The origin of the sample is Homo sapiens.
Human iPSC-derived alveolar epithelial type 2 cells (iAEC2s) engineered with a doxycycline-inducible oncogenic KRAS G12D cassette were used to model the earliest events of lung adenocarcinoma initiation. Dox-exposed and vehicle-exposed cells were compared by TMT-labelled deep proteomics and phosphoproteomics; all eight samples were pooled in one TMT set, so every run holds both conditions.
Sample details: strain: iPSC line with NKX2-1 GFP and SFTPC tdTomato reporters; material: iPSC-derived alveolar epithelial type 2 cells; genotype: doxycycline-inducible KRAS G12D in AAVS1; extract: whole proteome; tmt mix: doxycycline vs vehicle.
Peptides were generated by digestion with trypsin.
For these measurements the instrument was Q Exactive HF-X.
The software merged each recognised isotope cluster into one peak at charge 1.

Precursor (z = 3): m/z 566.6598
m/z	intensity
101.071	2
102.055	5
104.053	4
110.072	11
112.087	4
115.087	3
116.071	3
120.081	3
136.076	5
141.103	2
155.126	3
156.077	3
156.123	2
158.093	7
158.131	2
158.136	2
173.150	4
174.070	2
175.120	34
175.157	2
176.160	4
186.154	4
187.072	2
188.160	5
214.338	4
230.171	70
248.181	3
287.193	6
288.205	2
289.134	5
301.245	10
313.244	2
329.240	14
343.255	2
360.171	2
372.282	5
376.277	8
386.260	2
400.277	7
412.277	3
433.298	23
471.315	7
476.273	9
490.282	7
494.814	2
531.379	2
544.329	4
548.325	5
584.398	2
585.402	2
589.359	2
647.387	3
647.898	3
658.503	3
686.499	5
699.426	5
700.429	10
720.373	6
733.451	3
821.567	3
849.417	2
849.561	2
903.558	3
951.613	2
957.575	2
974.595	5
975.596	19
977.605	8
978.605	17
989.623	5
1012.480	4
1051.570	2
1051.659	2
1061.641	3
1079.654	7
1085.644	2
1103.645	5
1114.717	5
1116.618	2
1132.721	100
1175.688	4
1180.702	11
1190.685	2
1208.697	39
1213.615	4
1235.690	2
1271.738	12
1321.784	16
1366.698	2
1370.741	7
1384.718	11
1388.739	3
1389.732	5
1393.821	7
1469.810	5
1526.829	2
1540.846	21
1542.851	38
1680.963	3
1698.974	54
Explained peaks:
- 175.120: y1 +R
- 490.282: y4 +LAM
- 720.373: y6 +TE
- 849.417: y7 +E
- 1012.480: y8 +Y
- 329.240: b1 +(tmt)-V
- 686.499: b2 +K(tmt)
- 849.561: b3 +Y
- 978.605: b4 +E
- 1079.654: b5 +T
- 1208.697: b6 +E
- 1321.784: b7 +L
- 158.093: y1-NH3
- 289.134: y2-NH3
- 360.171: y3-NH3
- 1061.641: b5-H2O
- 1190.685: b6-H2O
- 301.245: a1
- 658.503: a2
- 821.567: a3
- 1051.659: a5
- 1180.702: a6
- 102.055: immonium E
- 104.053: immonium M
- 112.087: immonium R-NH3
- 136.076: immonium Y
- 230.171: whole tag
Shortlist: {"(tmt)-VK(tmt)YETELAMR": 0.99}
Matched intensity: 36%
Bond coverage: 8 of 9
Organism: Homo sapiens
Order taken from the database: A8-M9